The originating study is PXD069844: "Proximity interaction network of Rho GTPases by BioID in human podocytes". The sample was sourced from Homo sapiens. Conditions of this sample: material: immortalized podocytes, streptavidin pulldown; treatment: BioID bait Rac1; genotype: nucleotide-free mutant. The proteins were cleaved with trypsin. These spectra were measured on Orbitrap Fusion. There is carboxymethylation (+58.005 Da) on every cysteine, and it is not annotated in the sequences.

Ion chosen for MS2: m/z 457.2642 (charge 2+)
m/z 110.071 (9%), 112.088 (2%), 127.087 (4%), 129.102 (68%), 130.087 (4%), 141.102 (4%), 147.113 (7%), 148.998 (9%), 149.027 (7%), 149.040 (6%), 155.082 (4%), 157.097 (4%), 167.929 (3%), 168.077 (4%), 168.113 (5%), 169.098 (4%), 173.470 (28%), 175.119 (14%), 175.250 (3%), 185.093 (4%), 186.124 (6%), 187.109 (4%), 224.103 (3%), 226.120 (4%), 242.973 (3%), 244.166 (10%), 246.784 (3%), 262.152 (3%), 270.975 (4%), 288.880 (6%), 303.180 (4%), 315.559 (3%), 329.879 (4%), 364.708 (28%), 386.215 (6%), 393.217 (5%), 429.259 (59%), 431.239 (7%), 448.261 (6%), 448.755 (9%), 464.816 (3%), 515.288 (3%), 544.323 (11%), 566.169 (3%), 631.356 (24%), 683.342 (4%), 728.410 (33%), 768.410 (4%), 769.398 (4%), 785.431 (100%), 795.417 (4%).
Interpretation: KGPSLQQR - very strong
Bonds covered: 7 of 7 | Protein match: Uveal autoantigen with coiled-coil domains and ankyrin repeats (UACA, Q9BZF9) | Residues: 268-275
Peak identities:
785.431: y7
728.410: y6
364.708: y6++
631.356: y5
175.119: y1
544.323: y4
448.755: precursor-NH3++
431.239: y3
186.124: b2
448.261: precursor-H2O++
168.113: b2-H2O
393.217: y7++
169.098: b2-NH3
155.082: int(GP)
303.180: y2
185.093: int(PS)
768.410: y7-NH3
127.087: int(GP-CO)
157.097: int(PS-CO)
112.088: imm. R-NH3